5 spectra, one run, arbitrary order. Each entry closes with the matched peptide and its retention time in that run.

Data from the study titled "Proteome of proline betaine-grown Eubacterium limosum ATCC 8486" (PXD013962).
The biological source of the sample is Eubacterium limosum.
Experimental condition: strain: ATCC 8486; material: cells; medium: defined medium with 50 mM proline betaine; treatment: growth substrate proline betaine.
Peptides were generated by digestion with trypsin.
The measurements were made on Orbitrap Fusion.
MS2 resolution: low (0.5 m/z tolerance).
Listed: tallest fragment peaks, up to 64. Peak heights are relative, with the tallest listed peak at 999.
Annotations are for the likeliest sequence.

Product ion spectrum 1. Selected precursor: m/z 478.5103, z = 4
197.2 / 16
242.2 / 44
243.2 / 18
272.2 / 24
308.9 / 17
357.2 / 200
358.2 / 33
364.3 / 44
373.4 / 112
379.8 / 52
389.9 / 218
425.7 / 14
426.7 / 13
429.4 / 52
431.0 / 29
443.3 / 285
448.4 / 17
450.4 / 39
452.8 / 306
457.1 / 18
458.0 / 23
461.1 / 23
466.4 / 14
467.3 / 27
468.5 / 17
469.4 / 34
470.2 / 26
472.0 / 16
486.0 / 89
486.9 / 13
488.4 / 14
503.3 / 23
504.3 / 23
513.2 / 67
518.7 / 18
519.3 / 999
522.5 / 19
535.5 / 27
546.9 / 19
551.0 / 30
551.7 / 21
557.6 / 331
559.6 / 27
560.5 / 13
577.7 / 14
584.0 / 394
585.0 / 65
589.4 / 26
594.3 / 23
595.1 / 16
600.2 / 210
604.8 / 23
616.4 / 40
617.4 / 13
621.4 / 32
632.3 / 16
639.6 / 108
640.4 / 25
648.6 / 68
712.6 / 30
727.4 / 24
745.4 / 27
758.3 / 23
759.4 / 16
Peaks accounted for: 621.4: y5 | 758.3: y6 +H | 486.0: y8²⁺ +LV | 535.5: y9²⁺ +V | 584.0: y10²⁺ +P | 389.9: y10³⁺ | 648.6: y11²⁺ +E | 712.6: y12²⁺ +K | 557.6: y14³⁺ +DM | 600.2: y15³⁺ +K | 242.2: b2 +IK | 357.2: b3 +D | 616.4: b5 +MK | 745.4: b6 +E | 373.4: b6²⁺ | 443.3: y4-H2O | 639.6: y11-H2O²⁺ | 727.4: b6-H2O | 358.2: b3 M+1 | 617.4: b5 M+1
Likeliest peptide: IKDMKEPVLVHC(cam)NISK
Confidence in the match: firm, 99%
Retention time: 20.9 min

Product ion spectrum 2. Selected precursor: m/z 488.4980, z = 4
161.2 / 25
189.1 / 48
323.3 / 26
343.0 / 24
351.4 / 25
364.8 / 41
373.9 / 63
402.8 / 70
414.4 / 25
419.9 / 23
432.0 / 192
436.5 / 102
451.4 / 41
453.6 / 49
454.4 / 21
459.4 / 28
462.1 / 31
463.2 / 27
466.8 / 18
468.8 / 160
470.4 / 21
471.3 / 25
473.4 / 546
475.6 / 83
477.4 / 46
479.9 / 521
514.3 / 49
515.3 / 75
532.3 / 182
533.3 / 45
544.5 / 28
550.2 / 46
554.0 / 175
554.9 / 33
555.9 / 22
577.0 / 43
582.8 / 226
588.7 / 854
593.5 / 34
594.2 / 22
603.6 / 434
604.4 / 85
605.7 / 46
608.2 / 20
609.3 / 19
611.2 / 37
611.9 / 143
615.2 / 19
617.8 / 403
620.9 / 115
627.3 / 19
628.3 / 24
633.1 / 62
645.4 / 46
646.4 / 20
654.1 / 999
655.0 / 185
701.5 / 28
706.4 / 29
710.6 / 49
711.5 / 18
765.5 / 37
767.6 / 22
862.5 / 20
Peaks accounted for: 459.4: y4 | 701.5: y6 +LE | 554.0: y9²⁺ +MHH | 603.6: y10²⁺ +V | 654.1: y11²⁺ +T | 436.5: y11³⁺ | 710.6: y12²⁺ +L | 767.6: y13²⁺ +N | 588.7: y15³⁺ +DN | 617.8: y16³⁺ +S | 189.1: b2 +TS | 532.3: b5 +DNN | 645.4: b6 +L | 628.3: b6-NH3 | 479.9: b9-H2O²⁺ | 161.2: a2 | 533.3: b5 M+1 | 646.4: b6 M+1
Likeliest peptide: TSDNNLTVMHHLEALQK
Confidence in the match: firm, 99%
Retention time: 25.4 min

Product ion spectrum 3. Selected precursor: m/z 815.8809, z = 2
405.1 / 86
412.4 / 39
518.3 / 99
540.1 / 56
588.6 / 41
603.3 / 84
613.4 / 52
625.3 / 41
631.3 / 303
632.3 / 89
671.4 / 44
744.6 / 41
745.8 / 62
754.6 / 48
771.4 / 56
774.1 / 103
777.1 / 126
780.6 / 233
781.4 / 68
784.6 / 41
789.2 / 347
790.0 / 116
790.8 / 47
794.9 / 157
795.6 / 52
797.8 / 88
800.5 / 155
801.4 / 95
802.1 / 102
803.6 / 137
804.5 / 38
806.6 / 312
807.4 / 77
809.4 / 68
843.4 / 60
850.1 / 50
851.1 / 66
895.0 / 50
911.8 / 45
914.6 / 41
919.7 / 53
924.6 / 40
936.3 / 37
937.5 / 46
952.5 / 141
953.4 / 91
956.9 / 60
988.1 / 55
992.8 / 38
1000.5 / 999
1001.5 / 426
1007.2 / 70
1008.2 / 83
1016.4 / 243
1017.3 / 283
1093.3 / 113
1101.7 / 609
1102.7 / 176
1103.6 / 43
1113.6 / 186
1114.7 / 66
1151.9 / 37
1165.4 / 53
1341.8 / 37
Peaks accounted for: 625.3: y5 | 1000.5: y8 +PDY | 1113.6: y9 +L | 1341.8: y11 +DL | 671.4: y11²⁺ | 405.1: b3 +C(cam)ED | 518.3: b4 +L | 631.3: b5 +L | 843.4: b7 +PD | 771.4: y6-NH3 | 613.4: b5-H2O | 603.3: a5 | 806.6: precursor-H2O²⁺ | 632.3: b5 M+1 | 1001.5: y8 M+1 | 1114.7: y9 M+1
Likeliest peptide: C(cam)EDLLPDYFGFVR
Confidence in the match: firm, 99%
Retention time: 37.4 min

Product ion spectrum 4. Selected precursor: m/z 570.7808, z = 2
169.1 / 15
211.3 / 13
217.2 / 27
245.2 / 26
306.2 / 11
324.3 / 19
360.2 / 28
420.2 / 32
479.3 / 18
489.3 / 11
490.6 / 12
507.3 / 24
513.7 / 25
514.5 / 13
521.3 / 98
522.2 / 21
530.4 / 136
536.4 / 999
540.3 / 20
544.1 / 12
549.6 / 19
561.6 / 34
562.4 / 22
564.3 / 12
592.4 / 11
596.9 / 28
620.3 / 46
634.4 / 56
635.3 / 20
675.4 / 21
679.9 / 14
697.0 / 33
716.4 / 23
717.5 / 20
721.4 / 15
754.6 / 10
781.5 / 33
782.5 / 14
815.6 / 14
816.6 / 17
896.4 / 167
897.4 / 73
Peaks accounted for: 306.2: y2 +MR | 420.2: y3 +N | 521.3: y4 +T | 634.4: y5 +I | 781.5: y6 +F | 896.4: y7 +D | 245.2: b2 +LM | 360.2: b3 +D | 507.3: b4 +F | 620.3: b5 +I | 721.4: b6 +T | 217.2: a2 | 522.2: y4 M+1 | 635.3: y5 M+1 | 782.5: y6 M+1 | 897.4: y7 M+1
Likeliest peptide: LMDFITNMR
Confidence in the match: firm, 99%
Retention time: 31.8 min

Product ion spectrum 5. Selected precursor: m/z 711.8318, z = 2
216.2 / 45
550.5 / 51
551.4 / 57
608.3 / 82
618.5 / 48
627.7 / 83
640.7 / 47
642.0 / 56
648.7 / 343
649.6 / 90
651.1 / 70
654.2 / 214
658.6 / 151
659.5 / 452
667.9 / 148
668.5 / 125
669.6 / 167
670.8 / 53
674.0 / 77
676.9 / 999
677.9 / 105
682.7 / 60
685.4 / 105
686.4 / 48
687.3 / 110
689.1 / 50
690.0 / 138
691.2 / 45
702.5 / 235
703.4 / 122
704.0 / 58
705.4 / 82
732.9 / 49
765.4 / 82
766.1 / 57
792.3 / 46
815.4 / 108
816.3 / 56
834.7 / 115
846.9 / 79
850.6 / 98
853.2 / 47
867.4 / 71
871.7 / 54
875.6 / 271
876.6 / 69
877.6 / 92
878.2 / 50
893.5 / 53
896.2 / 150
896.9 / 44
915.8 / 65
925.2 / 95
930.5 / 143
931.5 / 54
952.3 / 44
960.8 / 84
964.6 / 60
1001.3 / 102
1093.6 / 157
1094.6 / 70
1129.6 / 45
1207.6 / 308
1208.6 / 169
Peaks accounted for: 815.4: y7 | 930.5: y8 +D | 1093.6: y9 +Y | 1207.6: y10 +N | 216.2: b2 +SK | 608.3: b5 +NYD | 1129.6: b10 | 659.5: y11-H2O²⁺ | 668.5: y11²⁺ or y6-H2O | 816.3: y7 M+1 | 931.5: y8 M+1 | 1094.6: y9 M+1 | 1208.6: y10 M+1
Likeliest peptide: SKNYDEYSAAFK
Confidence in the match: firm, 99%
Retention time: 21.9 min